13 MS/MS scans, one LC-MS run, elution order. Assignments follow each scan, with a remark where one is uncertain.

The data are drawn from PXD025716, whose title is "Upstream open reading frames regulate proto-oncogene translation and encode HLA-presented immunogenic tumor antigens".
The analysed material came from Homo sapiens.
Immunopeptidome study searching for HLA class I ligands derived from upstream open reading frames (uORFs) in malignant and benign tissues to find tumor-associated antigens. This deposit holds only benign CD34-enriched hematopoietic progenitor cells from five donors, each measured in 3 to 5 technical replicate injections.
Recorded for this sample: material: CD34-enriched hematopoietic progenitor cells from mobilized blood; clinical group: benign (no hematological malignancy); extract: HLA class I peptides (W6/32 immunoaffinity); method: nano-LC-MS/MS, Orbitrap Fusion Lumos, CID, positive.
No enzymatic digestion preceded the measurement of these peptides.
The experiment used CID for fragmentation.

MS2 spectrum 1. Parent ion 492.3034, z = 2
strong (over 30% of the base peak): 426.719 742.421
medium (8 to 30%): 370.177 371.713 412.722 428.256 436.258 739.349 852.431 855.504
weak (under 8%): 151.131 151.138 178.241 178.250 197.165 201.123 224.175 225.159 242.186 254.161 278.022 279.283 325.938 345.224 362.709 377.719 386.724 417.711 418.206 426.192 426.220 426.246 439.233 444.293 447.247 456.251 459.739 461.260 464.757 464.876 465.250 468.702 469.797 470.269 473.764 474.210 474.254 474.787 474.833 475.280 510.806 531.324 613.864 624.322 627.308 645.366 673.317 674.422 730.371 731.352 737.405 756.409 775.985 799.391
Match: KLPNSVLGR (65%); alternatively KIPNVERK (30%)
Another sequence also explains some of the peaks.
Neutral mass: 982.592 Da
Peak identities for the first candidate:
* 742.421 = y7
* 371.713 = y7 2+
* 428.256 = y8 2+
* 436.258 = b4-NH3
* 855.504 = y8
* 242.186 = b2
* 645.366 = y6
* 531.324 = y5
* 345.224 = y3
* 225.159 = b2-NH3
* 444.293 = y4
* 224.175 = b2-H2O
* 362.709 = y7-H2O 2+
Looks chimeric with: RPQGGQDIL, 2+, precursor 492.27. Ions: b2 254.161, b6 624.322, y7 730.371, b7 739.349, b8 852.431

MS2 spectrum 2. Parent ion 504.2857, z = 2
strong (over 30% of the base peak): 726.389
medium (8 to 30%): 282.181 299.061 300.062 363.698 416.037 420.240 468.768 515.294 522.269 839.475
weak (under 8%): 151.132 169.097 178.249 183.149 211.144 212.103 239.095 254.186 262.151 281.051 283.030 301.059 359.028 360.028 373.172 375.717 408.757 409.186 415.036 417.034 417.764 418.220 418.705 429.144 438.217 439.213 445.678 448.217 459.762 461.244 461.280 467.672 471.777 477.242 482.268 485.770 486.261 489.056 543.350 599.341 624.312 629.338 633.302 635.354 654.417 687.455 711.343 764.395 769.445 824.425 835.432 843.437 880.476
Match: APLPNPRTAA (95%)
Calculated monoisotopic mass: 1006.5560 Da | Explained intensity: 50% | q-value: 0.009 | Protein: Cell adhesion molecule CEACAM3 (CEACAM3, P40198) | Protein positions: 218-227 | Neutral mass: 1006.557 Da
Peak identities:
* 726.389 = y7
* 420.240 = y8 2+
* 363.698 = y7 2+
* 515.294 = y5
* 282.181 = b3
* 839.475 = y8
* 468.768 = y9 2+
* 459.762 = b9 2+
* 169.097 = b2
* 629.338 = y6
* 211.144 = int PL
* 212.103 = int PN
* 183.149 = int PL-CO
* 254.186 = a3
Looks chimeric with: SPLSSRQSF, 2+, precursor 504.76. Ions: y5 624.312, y6 711.343, y7 824.425, b8 843.437

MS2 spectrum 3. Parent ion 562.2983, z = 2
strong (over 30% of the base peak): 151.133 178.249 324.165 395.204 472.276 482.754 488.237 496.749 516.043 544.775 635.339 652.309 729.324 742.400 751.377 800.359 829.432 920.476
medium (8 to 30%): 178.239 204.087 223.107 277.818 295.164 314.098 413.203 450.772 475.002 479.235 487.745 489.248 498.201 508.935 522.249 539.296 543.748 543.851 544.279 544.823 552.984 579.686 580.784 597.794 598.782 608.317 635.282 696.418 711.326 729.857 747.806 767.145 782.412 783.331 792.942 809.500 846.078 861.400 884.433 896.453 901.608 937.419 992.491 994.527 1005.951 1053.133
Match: QRGFVPGSYL (50%)
Neutral mass: 1122.582 Da
Peak identities:
* 635.339 = y6
* 742.400 = b7
* 488.237 = b9-NH3 2+
* 829.432 = b8
* 496.749 = b9 2+
* 992.491 = b9
* 782.412 = y7
* 487.745 = b9-H2O 2+
* 295.164 = y2

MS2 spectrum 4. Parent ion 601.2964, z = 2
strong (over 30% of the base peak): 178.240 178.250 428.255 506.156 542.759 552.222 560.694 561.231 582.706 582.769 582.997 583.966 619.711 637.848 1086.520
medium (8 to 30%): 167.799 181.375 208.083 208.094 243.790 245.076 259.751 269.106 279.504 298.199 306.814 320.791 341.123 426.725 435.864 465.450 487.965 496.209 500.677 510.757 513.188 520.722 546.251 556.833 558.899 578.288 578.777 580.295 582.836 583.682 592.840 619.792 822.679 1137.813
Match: not identified
Neutral mass: 1200.578 Da

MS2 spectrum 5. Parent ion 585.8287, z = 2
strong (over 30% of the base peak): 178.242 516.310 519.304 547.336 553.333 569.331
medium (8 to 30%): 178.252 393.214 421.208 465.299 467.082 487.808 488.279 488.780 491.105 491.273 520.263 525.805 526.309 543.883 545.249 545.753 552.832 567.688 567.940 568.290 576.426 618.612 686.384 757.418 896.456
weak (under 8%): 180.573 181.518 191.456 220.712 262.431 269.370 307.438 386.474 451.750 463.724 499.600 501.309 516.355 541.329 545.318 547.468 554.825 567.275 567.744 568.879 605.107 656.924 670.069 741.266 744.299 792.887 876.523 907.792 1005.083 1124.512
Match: no peptide assigned
Neutral mass: 1169.643 Da

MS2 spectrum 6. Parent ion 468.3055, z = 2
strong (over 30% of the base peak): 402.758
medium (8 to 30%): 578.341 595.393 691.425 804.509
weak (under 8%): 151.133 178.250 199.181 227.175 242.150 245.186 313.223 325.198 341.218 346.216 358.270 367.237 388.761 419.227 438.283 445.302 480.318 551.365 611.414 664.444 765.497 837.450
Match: VAAAKHLIL (90%); alternatively APRPGVLLL (5%)
Another sequence also explains some of the peaks.
Calculated monoisotopic mass: 934.5964 Da | Explained intensity: 76% | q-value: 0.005 | Protein: Tudor and KH domain-containing protein (TDRKH, Q9Y2W6) | Protein positions: 183-191 | Neutral mass: 934.596 Da
Peak identities for the first candidate:
* 402.758 = b8 2+
* 691.425 = b7
* 804.509 = b8
* 578.341 = b6
* 245.186 = y2
* 346.216 = b7 2+
* 227.175 = y2-H2O
* 765.497 = y7
* 358.270 = y3
* 242.150 = b3

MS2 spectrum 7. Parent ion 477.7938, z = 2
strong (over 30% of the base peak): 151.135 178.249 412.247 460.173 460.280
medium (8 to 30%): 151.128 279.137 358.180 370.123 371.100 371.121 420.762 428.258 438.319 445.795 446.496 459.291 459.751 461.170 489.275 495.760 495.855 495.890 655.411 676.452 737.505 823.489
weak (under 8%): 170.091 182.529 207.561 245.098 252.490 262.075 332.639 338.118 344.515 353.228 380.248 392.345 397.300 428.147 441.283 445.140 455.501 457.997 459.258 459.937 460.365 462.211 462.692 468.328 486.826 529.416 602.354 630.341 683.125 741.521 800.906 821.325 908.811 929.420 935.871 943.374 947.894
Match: RPVLPLM(+15.99)L (60%)
Neutral mass: 953.573 Da
Peak identities:
* 412.247 = b7 2+
* 676.452 = b6
* 489.275 = y4
* 445.795 = p-CH4SO 2+
* 279.137 = y2
* 358.180 = int PLM(+15.99)
* 823.489 = b7
* 602.354 = y5
* 353.228 = b3

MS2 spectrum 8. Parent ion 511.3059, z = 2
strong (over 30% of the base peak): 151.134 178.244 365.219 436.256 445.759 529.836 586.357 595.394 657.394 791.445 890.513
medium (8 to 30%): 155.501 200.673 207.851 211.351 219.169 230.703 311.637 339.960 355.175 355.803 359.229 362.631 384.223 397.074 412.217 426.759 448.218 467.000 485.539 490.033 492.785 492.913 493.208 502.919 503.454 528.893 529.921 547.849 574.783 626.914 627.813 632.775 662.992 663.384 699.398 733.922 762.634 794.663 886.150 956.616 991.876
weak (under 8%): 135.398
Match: APPVAAGVGAVL (90%)
Calculated monoisotopic mass: 1020.5968 Da | Explained intensity: 32% | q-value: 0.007 | Protein: Stabilin-1 (STAB1, Q9NY15) | Protein positions: 2473-2484 | Neutral mass: 1020.597 Da
Peak identities:
* 586.357 = y7
* 436.256 = b5
* 657.394 = y8
* 890.513 = b11
* 365.219 = b4
* 791.445 = b10
* 359.229 = y4
* 663.384 = b8

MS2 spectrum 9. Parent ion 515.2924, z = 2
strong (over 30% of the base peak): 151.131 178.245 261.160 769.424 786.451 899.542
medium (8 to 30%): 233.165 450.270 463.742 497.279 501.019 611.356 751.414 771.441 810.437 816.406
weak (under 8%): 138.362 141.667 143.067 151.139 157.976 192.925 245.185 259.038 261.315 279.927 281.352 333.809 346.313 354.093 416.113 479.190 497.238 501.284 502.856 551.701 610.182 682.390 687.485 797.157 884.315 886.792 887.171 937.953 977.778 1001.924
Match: not identified
Neutral mass: 1028.570 Da

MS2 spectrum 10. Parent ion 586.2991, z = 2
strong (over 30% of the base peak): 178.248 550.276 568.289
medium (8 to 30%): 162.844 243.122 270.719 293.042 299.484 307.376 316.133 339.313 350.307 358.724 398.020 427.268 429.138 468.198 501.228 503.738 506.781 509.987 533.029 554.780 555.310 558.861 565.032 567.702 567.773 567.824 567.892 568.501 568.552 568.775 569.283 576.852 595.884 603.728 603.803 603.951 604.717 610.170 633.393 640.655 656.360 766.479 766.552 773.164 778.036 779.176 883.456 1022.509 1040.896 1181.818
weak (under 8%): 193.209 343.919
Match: unknown
Neutral mass: 1170.584 Da

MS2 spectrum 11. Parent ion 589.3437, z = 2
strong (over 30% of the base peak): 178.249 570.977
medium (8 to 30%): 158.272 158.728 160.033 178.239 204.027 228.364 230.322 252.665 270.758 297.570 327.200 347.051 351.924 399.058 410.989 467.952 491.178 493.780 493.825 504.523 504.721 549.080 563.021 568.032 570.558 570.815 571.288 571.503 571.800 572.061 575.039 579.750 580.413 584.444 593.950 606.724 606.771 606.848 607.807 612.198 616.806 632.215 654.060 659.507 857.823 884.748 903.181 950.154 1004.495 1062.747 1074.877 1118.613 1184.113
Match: no peptide assigned
Neutral mass: 1176.673 Da

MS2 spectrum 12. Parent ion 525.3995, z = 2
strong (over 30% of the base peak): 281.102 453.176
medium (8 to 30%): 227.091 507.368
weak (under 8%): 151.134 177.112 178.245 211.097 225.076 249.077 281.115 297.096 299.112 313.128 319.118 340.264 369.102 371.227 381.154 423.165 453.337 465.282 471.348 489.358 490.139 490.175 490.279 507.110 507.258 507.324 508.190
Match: no peptide assigned
Neutral mass: 1048.784 Da

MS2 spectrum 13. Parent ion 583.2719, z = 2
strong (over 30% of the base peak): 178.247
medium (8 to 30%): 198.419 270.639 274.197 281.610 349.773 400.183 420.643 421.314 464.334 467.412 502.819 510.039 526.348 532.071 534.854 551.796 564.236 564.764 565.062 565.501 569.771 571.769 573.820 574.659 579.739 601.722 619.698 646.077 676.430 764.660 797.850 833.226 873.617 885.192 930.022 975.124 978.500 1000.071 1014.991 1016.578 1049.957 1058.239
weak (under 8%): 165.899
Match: none found
Neutral mass: 1164.529 Da